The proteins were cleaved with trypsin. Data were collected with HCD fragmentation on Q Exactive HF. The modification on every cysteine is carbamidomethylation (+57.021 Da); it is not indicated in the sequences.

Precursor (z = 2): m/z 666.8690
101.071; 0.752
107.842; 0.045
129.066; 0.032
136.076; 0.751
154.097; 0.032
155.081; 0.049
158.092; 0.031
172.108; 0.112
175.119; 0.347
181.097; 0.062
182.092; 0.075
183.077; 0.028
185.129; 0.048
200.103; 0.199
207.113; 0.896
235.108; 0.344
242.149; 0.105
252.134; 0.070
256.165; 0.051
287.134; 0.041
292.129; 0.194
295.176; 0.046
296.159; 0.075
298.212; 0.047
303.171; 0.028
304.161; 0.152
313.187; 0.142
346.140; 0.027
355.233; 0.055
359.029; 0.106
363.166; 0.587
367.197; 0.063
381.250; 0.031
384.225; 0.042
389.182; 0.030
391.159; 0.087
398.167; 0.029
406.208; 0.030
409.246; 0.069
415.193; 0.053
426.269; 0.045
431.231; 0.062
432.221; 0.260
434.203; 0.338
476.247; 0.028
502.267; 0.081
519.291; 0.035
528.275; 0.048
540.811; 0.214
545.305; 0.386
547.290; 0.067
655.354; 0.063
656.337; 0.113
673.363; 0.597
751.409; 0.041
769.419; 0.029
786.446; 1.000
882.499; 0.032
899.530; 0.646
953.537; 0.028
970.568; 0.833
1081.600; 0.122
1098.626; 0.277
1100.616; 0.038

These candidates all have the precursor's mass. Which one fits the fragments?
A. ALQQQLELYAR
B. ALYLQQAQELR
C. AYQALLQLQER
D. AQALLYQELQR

C, which is AYQALLQLQER.

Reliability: almost certain, 99%
Ions assigned: y6 at 786.446; a2 at 207.113; y8 at 970.568; imm Q at 101.071; imm Y at 136.076; y7 at 899.530; y5 at 673.363; b3 at 363.166; y4 at 545.305; y1 at 175.119; b2 at 235.108; b4 at 434.203; y9 at 1098.626; y3 at 432.221; y9-H2O^2 at 540.811; QA internal at 200.103; YQ internal at 292.129; y2 at 304.161; QAL internal at 313.187; y9-NH3 at 1081.600; y5-NH3 at 656.337; QA-CO internal at 172.108; LQ internal at 242.149; b5 at 547.290; y5-H2O at 655.354; LLQ internal at 355.233; y3-NH3 at 415.193; y4-NH3 at 528.275; AL internal at 185.129; ALL internal at 298.212; QALL internal at 426.269; y2-NH3 at 287.134; a5 at 519.291; y7-NH3 at 882.499; y1-NH3 at 158.092; a4 at 406.208; y6-NH3 at 769.419; y8-NH3 at 953.537; YQAL internal at 476.247; b3-NH3 at 346.140